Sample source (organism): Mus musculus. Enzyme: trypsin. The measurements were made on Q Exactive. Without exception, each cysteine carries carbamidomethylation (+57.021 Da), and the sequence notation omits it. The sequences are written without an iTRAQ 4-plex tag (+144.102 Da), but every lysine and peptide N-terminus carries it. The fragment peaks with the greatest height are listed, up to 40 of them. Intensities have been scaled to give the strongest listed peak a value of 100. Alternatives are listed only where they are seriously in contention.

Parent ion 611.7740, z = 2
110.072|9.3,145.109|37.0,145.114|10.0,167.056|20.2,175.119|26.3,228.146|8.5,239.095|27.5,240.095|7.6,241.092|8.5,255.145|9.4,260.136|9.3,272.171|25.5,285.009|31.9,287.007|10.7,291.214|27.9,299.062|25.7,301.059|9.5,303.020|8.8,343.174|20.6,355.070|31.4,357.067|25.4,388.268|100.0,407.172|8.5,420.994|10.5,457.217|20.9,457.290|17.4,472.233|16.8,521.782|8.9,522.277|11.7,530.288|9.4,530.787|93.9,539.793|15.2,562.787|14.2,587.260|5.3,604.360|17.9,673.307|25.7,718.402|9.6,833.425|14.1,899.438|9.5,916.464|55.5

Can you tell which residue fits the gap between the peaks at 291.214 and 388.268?
They sit 97.054 apart, and that matches proline (P) (residue mass 97.053).

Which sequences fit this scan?
M(ox)DNFS(ph)PK (99%)

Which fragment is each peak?
145.109 [whole tag]; 291.214 [y(1)]; 343.174 [b(2)-CH4SO]; 388.268 [y(2)]; 407.172 [b(2)]; 457.217 [b(3)-CH4SO]; 457.290 [y(3)-H3PO4]; 562.787 [prec-H3PO4++]; 604.360 [y(4)-H3PO4]; 718.402 [y(5)-H3PO4]; 833.425 [y(6)-H3PO4]